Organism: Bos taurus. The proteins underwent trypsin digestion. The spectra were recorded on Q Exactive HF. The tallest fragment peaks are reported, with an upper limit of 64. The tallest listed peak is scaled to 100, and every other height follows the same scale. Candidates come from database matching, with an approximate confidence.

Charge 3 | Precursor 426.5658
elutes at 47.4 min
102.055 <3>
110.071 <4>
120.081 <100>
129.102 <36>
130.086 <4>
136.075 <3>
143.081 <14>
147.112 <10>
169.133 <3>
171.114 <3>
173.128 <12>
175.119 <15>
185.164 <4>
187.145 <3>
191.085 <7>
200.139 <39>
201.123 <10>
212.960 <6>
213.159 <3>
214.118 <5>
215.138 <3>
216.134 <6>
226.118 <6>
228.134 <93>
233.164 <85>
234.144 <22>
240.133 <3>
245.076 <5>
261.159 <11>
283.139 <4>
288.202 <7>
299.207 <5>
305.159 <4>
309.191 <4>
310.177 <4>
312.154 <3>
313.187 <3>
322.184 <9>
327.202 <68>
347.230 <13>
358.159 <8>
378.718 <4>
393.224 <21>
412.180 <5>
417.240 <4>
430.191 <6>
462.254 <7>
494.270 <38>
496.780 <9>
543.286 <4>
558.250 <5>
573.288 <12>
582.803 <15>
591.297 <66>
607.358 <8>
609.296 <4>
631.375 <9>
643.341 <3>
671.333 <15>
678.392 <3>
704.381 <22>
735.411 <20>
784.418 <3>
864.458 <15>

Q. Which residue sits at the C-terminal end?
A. R = arginine.

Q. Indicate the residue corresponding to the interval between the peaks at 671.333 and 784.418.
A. The spacing of 113.085 matches leucine or isoleucine (L/I), whose residue mass is 113.084.

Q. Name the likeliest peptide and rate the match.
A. IGDKEGALTAFR - 0.99

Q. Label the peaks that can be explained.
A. 175.119 = y1 | 322.184 = y2 | 393.224 = y3 | 494.270 = y4 | 607.358 = y5 | 678.392 = y6 | 735.411 = y7 | 864.458 = y8 | 496.780 = y9^2 | 582.803 = y11^2 | 171.114 = b2 | 671.333 = b7 | 784.418 = b8 | 305.159 = y2-NH3 | 643.341 = a7 | 430.191 = GDKE internal | 102.055 = imm(E) | 120.081 = imm(F)